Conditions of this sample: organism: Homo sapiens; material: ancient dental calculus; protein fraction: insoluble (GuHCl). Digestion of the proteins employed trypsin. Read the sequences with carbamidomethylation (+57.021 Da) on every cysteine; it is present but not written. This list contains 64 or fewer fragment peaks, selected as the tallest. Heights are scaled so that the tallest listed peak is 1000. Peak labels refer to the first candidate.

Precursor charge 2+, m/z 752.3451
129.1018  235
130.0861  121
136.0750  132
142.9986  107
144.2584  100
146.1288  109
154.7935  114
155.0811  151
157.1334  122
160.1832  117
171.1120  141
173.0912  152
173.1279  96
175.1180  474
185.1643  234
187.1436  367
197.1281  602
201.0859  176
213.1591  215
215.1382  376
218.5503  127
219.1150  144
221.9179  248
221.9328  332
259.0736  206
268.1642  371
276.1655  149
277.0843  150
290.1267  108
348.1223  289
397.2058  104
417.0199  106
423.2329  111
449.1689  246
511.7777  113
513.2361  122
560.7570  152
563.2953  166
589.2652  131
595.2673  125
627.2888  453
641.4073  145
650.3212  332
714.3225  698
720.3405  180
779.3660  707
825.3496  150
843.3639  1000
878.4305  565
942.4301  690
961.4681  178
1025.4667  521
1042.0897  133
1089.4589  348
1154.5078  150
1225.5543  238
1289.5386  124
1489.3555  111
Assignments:
mz,ion
175.1180,y1
276.1655,y2
423.2329,y3
627.2888,y5
714.3225,y6
843.3639,y7
942.4301,y8
1289.5386,y11
215.1382,b2
650.3212,y6-CH4SO
779.3660,y7-CH4SO
825.3496,y7-H2O
878.4305,y8-CH4SO
197.1281,b2-H2O
187.1436,a2
720.3405,prec-CH4SO(2+)
348.1223,SEM internal
449.1689,TSEM internal
Sequences that fit:
1) LTSEMVESGM[+15.9949]FTR | 99%
Mods: oxidation on M10
Elemental formula: C62H102N16O23S2
Mass error: +0.8 ppm
Explained intensity: 52%
Backbone bonds with an ion: 8 of 12
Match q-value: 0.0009
Measured neutral mass: 1502.676 Da